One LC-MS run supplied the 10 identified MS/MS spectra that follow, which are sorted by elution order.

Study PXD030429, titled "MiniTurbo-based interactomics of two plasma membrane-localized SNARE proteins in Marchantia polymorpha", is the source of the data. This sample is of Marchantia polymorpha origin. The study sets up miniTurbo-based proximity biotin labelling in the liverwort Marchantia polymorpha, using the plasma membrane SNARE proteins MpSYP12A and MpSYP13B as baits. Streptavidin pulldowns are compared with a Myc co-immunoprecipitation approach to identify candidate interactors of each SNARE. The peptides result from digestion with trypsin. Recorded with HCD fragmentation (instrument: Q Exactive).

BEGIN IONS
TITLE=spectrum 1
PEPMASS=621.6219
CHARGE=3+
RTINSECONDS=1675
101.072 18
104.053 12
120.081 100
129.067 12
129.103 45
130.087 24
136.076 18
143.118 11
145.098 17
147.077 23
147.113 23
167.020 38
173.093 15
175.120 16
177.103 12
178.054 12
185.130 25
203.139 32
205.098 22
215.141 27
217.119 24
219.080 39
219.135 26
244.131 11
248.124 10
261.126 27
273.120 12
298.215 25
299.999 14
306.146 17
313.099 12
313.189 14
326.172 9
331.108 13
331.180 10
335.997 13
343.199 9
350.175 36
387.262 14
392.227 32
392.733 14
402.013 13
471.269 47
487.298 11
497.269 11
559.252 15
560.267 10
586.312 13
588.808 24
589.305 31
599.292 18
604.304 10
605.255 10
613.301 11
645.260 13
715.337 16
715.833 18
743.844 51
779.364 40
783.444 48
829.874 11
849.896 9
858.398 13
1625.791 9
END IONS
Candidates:
1. FGTAGGSEEEDPSKPQAR [0.90]
Fragment annotation:
| m/z | ion |
|---|---|
| 101.07 | Q immonium |
| 120.08 | F immonium |
| 175.12 | y1 |
| 177.10 | a2 |
| 205.10 | b2 |
| 273.12 | int AGGS |
| 306.15 | b3 |
| 313.19 | int PSK |
| 392.23 | y7^2+ |
| 471.27 | y4 |
| 715.34 | y13^2+ |
| 715.83 | y13^2+ isotope |
| 743.84 | y14^2+ |
| 779.36 | y15^2+ |
| 783.44 | y7 |
| 858.40 | y17^2+ |

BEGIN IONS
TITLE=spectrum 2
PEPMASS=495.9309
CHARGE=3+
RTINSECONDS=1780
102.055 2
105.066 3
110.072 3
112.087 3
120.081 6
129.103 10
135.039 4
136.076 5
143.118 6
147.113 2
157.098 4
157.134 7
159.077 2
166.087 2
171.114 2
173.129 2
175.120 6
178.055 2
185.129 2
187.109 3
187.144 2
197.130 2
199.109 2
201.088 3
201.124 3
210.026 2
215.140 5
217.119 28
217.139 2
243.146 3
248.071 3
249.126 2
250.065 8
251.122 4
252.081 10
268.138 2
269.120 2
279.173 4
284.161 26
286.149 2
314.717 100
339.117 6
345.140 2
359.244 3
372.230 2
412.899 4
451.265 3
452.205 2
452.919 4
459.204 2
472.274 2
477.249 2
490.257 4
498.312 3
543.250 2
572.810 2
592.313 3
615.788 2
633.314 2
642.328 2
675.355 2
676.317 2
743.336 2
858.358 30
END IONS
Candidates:
1. ERQEAEDIRIAR [0.99]
Fragment annotation:
| m/z | ion |
|---|---|
| 102.06 | a1 |
| 112.09 | R-NH3 immonium |
| 157.13 | int IA-CO |
| 175.12 | y1 |
| 185.13 | int IA |
| 201.09 | int EA |
| 268.14 | b2-H2O |
| 269.12 | b2-NH3 |
| 286.15 | b2 |
| 314.72 | y5^2+ |
| 359.24 | y3 |
| 372.23 | y6^2+ |
| 452.92 | y11^3+ |
| 472.27 | y8^2+ |
| 490.26 | prec-NH3^3+ |
| 498.31 | y4-NH3 |
| 543.25 | b4 |
| 592.31 | y10-NH3^2+ |
| 743.34 | b6 |
| 858.36 | b7 |

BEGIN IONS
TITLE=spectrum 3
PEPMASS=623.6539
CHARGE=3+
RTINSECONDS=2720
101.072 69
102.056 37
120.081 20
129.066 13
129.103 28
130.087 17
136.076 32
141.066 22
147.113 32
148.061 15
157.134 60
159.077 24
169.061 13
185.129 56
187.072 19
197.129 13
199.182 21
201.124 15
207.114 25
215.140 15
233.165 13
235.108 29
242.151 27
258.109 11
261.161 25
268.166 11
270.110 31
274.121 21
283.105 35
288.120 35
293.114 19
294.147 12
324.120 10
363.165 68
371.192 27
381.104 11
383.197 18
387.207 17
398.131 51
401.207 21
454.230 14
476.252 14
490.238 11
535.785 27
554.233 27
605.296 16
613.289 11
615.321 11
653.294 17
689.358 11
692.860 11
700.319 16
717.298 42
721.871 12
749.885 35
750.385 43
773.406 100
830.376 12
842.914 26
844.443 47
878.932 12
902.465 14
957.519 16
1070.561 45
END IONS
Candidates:
1. LAGEGGGGSLPAGGVVDRGDK [0.90]
Fragment annotation:
| m/z | ion |
|---|---|
| 102.06 | E immonium |
| 129.10 | y1-H2O |
| 130.09 | y1-NH3 |
| 147.11 | y1 |
| 157.13 | a2 |
| 185.13 | b2 |
| 242.15 | b3 |
| 258.11 | int AGE |
| 371.19 | b4 |
| 535.79 | y11^2+ |
| 689.36 | y6 |
| 692.86 | y15^2+ |
| 749.89 | y17^2+ |
| 750.39 | y17^2+ isotope |
| 842.91 | y19^2+ |
| 902.47 | y9 |
| 1070.56 | y11 |

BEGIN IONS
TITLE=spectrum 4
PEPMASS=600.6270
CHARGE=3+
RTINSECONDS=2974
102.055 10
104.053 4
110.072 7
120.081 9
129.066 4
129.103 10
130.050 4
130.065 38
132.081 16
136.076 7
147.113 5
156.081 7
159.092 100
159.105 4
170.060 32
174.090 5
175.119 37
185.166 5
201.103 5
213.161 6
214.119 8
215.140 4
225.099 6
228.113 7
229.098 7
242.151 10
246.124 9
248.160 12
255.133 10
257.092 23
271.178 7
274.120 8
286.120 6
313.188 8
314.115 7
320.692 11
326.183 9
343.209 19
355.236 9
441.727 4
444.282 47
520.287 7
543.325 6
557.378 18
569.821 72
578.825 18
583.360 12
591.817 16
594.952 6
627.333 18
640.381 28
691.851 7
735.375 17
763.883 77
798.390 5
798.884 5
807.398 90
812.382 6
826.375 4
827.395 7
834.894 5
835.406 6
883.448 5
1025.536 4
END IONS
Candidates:
1. WSGSEDVRNEPSIPAR [0.99]
Fragment annotation:
| m/z | ion |
|---|---|
| 102.06 | E immonium |
| 159.09 | W immonium |
| 175.12 | y1 |
| 246.12 | a2 |
| 274.12 | b2 |
| 320.69 | y6^2+ |
| 326.18 | y3-NH3 |
| 343.21 | y3 |
| 520.29 | y9^2+ |
| 543.33 | y5 |
| 569.82 | y10^2+ |
| 594.95 | prec-NH3^3+ |
| 627.33 | y11^2+ |
| 640.38 | y6 |
| 691.85 | y12^2+ |
| 735.38 | y13^2+ |
| 763.88 | y14^2+ |
| 798.39 | y15-H2O^2+ |
| 798.88 | y15-NH3^2+ |
| 807.40 | y15^2+ |

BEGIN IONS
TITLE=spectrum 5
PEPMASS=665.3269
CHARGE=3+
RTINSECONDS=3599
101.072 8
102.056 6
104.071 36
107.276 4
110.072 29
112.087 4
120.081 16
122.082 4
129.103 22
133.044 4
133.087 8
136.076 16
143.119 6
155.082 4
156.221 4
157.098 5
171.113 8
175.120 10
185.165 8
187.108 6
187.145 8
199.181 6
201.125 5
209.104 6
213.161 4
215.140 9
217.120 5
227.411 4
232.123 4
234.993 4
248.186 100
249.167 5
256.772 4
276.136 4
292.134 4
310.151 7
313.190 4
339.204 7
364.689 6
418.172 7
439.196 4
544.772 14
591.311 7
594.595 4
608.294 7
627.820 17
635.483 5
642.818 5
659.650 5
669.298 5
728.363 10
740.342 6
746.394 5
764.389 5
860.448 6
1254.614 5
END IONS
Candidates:
1. TAHEMGIPC[Carbamidomethyl]VAVHSTIDR [0.90]
Fragment annotation:
| m/z | ion |
|---|---|
| 102.06 | E immonium |
| 110.07 | H immonium |
| 112.09 | R-NH3 immonium |
| 133.04 | C(cam) immonium |
| 155.08 | b2-H2O |
| 175.12 | y1 |
| 310.15 | b3 |
| 364.69 | y6^2+ |
| 439.20 | b4 |
| 591.31 | y5 |
| 627.82 | y11^2+ |
| 659.65 | prec-NH3^3+ |
| 728.36 | y6 |
| 740.34 | b7 |
| 1254.61 | y11 |

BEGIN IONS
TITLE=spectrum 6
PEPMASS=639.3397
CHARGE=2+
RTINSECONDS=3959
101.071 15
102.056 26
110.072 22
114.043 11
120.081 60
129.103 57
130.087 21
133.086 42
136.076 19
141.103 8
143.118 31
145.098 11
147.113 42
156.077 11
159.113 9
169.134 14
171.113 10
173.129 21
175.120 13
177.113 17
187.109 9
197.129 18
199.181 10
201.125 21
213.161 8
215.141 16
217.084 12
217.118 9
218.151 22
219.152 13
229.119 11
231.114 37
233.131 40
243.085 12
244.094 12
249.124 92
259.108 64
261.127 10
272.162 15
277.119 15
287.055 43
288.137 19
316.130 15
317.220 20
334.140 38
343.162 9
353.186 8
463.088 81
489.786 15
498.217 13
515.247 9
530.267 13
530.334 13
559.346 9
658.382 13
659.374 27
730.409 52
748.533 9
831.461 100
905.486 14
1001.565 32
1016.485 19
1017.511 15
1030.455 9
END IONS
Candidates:
1. EFGLTAENVVAK [0.99]
Fragment annotation:
| m/z | ion |
|---|---|
| 102.06 | a1 |
| 120.08 | F immonium |
| 129.10 | y1-H2O |
| 130.09 | y1-NH3 |
| 143.12 | int GL-CO |
| 147.11 | y1 |
| 171.11 | int GL |
| 197.13 | int LT-H2O |
| 201.13 | y2-NH3 |
| 215.14 | int LT |
| 218.15 | y2 |
| 244.09 | int EN |
| 249.12 | a2 |
| 259.11 | b2-H2O |
| 272.16 | int GLT |
| 277.12 | b2 |
| 316.13 | b3-H2O |
| 317.22 | y3 |
| 334.14 | b3 |
| 343.16 | int ENV |
| 530.27 | b5-H2O |
| 530.33 | y5 |
| 659.37 | y6 |
| 730.41 | y7 |
| 831.46 | y8 |
| 1001.57 | y10 |

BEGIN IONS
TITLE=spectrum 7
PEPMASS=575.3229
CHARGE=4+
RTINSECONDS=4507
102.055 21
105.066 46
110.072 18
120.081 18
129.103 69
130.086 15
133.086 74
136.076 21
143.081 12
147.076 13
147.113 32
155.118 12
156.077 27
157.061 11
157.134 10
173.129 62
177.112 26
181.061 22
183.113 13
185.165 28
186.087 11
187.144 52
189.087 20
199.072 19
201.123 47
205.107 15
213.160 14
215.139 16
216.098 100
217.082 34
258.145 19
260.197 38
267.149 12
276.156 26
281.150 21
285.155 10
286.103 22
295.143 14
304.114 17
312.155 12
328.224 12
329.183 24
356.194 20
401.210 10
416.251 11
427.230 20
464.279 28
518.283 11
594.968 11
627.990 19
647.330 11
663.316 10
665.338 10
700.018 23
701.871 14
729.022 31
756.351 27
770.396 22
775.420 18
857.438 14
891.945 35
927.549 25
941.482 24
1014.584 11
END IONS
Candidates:
1. SQLVSIKDGQEVSPDVIKDLK [0.90]
Fragment annotation:
| m/z | ion |
|---|---|
| 102.06 | E immonium |
| 129.10 | y1-H2O |
| 130.09 | y1-NH3 |
| 147.11 | y1 |
| 199.07 | b2-NH3 |
| 216.10 | b2 |
| 260.20 | y2 |
| 312.16 | b3-NH3 |
| 329.18 | b3 |
| 464.28 | y8^2+ |
| 927.55 | y8 |
| 1014.58 | y9 |

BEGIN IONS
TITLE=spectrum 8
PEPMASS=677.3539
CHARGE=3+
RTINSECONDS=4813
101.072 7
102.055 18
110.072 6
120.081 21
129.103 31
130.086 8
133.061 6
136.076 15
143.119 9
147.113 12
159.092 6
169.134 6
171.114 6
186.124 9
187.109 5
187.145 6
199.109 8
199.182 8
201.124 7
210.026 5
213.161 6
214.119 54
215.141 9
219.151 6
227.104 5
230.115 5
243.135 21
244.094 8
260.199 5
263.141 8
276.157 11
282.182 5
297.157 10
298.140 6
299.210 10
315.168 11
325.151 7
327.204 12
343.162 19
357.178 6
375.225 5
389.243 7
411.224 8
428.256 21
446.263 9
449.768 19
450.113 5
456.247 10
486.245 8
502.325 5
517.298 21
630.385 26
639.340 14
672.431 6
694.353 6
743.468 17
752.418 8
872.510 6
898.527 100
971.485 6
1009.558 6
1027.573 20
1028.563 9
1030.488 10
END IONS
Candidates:
1. KLWTQEEDQELIAAVEK [0.99]
Fragment annotation:
| m/z | ion |
|---|---|
| 101.07 | Q immonium |
| 102.06 | E immonium |
| 129.10 | y1-H2O |
| 130.09 | y1-NH3 |
| 147.11 | y1 |
| 159.09 | W immonium |
| 276.16 | y2 |
| 375.23 | y3 |
| 428.26 | y4-H2O |
| 446.26 | y4 |
| 517.30 | y5 |
| 630.39 | y6 |
| 743.47 | y7 |
| 872.51 | y8 |
| 1030.49 | b8 |
Probably co-isolated: GGVLEPEGLIEIK [z=2] - b3 214.12, y2 260.20, b4 327.20, y3 389.24, b5 456.25, y4 502.33, y6 672.43, y8 898.53, y9 1027.57

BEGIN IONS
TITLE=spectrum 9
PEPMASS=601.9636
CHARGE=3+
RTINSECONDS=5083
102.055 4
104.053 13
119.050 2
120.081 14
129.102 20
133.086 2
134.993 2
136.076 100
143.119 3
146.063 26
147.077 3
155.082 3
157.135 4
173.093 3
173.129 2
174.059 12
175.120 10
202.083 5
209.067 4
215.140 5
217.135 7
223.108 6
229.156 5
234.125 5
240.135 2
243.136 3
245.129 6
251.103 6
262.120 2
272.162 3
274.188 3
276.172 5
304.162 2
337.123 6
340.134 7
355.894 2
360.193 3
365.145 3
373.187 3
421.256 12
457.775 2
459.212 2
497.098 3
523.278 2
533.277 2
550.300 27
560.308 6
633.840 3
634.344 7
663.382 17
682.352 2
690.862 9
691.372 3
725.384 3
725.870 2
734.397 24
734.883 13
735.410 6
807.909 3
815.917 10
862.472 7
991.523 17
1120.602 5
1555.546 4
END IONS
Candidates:
1. [Acetyl]-MYSNFKEQAIEFVR [0.99]
Fragment annotation:
| m/z | ion |
|---|---|
| 102.06 | E immonium |
| 104.05 | M immonium |
| 120.08 | F immonium |
| 136.08 | Y immonium |
| 146.06 | a1 |
| 174.06 | b1 |
| 175.12 | y1 |
| 202.08 | int SN |
| 215.14 | int IE-CO |
| 223.11 | int YS-CO |
| 234.13 | int NF-CO |
| 243.14 | int IE |
| 251.10 | int YS |
| 262.12 | int NF |
| 274.19 | y2 |
| 276.17 | int FK |
| 337.12 | b2 |
| 365.15 | int YSN |
| 421.26 | y3 |
| 533.28 | y4-NH3 |
| 550.30 | y4 |
| 560.31 | y9^2+ |
| 633.84 | y10^2+ |
| 663.38 | y5 |
| 682.35 | y11-NH3^2+ |
| 690.86 | y11^2+ |
| 725.38 | y12-H2O^2+ |
| 725.87 | y12-NH3^2+ |
| 815.92 | y13^2+ |
| 862.47 | y7 |
| 991.52 | y8 |

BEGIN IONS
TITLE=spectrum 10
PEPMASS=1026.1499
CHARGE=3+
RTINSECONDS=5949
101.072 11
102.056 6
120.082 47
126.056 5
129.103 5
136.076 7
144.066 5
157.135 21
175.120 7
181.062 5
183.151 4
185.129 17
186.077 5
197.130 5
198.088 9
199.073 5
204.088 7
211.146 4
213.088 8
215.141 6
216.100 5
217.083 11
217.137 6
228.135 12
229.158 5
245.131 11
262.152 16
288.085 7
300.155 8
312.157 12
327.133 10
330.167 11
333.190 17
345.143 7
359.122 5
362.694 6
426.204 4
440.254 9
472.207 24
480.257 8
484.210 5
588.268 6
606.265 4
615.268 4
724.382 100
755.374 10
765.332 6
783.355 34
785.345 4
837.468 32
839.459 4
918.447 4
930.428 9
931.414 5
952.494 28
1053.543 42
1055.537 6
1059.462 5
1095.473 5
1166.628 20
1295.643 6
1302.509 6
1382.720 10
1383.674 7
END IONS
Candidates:
1. ALDGDPDVFEC[Carbamidomethyl]TFVQSELTDLPFFASR [0.99]
Fragment annotation:
| m/z | ion |
|---|---|
| 101.07 | Q immonium |
| 102.06 | E immonium |
| 120.08 | F immonium |
| 157.14 | a2 |
| 175.12 | y1 |
| 183.15 | int LP-CO |
| 185.13 | b2 |
| 197.13 | int LT-H2O |
| 198.09 | int QS-H2O |
| 199.07 | int SE-H2O |
| 211.15 | int LP |
| 213.09 | int DP |
| 215.14 | int LT |
| 216.10 | int QS |
| 217.08 | int SE |
| 228.14 | int VQ |
| 245.13 | int PF |
| 262.15 | y2 |
| 288.09 | int DGD |
| 300.16 | b3 |
| 312.16 | int PDV |
| 327.13 | int QSE-H2O |
| 330.17 | int SEL |
| 333.19 | y3 |
| 345.14 | int QSE |
| 362.69 | y6^2+ |
| 472.21 | b5 |
| 480.26 | y4 |
| 588.27 | int PDVFE |
| 724.38 | y6 |
| 783.36 | b8 |
| 837.47 | y7 |
| 930.43 | b9 |
| 952.49 | y8 |
| 1053.54 | y9 |
| 1059.46 | b10 |
| 1166.63 | y10 |